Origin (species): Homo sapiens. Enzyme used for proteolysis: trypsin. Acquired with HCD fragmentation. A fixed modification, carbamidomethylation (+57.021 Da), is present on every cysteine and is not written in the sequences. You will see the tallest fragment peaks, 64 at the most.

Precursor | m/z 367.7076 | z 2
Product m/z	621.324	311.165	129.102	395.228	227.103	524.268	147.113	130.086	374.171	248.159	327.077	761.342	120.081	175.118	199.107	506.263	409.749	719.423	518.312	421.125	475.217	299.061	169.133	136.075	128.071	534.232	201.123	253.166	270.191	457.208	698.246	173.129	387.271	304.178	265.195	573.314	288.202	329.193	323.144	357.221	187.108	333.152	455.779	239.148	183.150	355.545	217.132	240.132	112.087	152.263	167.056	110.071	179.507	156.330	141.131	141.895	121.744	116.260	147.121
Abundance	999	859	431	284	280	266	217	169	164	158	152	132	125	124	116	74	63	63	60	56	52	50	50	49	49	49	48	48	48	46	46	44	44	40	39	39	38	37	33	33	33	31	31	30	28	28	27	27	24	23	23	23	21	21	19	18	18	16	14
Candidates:
1) LPEFTK | high, 99%
PTMs: none
Formula: C35H55N7O10
Theoretical neutral mass: 733.4010 Da
Matched intensity: 69%
Cleavages seen: 5 of 5
Observed mass: 733.401 Da
Residues whose order the peaks leave open: none
Ions assigned:
imm(F)	120.08
y1-H2O+	129.10
y1-NH3+	130.09
y1+	147.11
a2+	183.15
int PE-CO	199.11
int PE	227.10
y2+	248.16
y5++	311.17
int PEF	374.17
y3+	395.23
int PEFT	475.22
y4-H2O+	506.26
y4+	524.27
y5+	621.32